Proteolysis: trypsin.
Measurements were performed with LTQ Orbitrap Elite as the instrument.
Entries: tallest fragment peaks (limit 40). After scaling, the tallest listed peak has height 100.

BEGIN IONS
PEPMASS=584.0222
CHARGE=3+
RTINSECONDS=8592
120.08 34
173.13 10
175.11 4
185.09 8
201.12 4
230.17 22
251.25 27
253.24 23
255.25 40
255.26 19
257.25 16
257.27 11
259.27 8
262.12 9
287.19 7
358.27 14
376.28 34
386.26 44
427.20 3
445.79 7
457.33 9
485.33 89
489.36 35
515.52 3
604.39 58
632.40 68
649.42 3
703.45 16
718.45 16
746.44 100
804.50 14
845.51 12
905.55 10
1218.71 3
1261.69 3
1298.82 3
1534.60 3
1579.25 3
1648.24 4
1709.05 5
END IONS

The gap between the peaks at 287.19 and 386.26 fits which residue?
The gap amounts to 99.07; the matching residue is valine (V) at residue mass 99.07.

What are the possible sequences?
- [TMT6plex]-GVVFNVTTVDLK[TMT6plex] (99%)

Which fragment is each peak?
y1 = 376.28, y2 = 489.36, y3 = 604.39, y4 = 703.45, y5 = 804.50, y6 = 905.55, b1 = 287.19, b2 = 386.26, b3 = 485.33, b4 = 632.40, b5 = 746.44, b6 = 845.51, b10 = 1261.69, a2 = 358.27, a3 = 457.33, a5 = 718.45, internal VT-CO = 173.13, internal VT = 201.12, internal FN = 262.12, imm F = 120.08, intact tag = 230.17

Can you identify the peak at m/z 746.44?
At m/z 746.44 the ion is b5, which denotes the first 5 residues (GVVFN), charge 1+.

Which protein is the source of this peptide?
Chloride intracellular channel protein (A0A3Q2DGV8), residues 259 to 270; it is shared, with other genes numbering 4.

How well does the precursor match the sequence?
Error in ppm: +0.3 (calculated m/z 584.0220).

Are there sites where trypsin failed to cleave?
No, none.